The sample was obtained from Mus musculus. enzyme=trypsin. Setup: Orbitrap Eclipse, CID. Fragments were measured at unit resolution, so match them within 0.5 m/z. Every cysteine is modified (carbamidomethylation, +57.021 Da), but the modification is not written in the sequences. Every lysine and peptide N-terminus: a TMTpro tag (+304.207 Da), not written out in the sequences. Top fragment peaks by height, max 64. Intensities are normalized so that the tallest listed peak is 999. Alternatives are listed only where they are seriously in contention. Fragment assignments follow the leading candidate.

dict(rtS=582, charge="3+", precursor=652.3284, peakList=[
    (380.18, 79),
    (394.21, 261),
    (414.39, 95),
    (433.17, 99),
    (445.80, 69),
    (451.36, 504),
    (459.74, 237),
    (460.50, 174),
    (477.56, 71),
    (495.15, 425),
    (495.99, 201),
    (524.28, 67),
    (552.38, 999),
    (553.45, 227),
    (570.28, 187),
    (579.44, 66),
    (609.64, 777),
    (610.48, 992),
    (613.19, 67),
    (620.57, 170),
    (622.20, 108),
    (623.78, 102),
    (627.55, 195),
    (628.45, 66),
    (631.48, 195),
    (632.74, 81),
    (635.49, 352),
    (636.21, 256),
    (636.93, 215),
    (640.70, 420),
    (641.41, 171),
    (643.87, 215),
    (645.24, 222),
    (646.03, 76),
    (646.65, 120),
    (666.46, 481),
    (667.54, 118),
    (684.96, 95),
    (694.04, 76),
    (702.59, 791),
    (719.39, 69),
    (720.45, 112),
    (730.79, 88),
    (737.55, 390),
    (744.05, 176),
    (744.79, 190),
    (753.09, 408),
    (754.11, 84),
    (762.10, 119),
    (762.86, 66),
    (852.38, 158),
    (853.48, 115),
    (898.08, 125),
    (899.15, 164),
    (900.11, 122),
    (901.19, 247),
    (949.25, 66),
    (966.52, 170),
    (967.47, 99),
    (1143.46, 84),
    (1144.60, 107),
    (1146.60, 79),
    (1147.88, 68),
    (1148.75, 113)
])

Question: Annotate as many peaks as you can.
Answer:
451.36: y1 +K
552.38: y2 +T
666.46: y3 +N
737.55: y4 +A
852.38: y5 +D
966.52: y6 +N
762.10: y11(2+)
570.28: b2 +QH
394.21: b4(2+) +GC
459.74: b5(2+) +M
495.15: b6(2+) +A
609.64: b8(2+) +ND
645.24: b9(2+) +A
702.59: b10(2+) +N
753.09: b11(2+) +T
719.39: y4-H2O
720.45: y4-NH3
744.05: b11-H2O(2+)
646.65: parent-H2O(3+)
553.45: y2 isotope
667.54: y3 isotope
967.47: y6 isotope

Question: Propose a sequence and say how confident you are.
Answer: QHGCMANDANTK
Estimated confidence: confident, 99%

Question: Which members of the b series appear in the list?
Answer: b2, b4, b5, b6, b8, b9, b10 and b11.

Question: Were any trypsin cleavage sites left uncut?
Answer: Zero missed sites.

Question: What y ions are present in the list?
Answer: y1, y2, y3, y4, y5, y6 and y11.

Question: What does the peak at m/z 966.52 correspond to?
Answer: m/z 966.52 represents y6, namely the last 6 residues (NDANTK), charge 1+.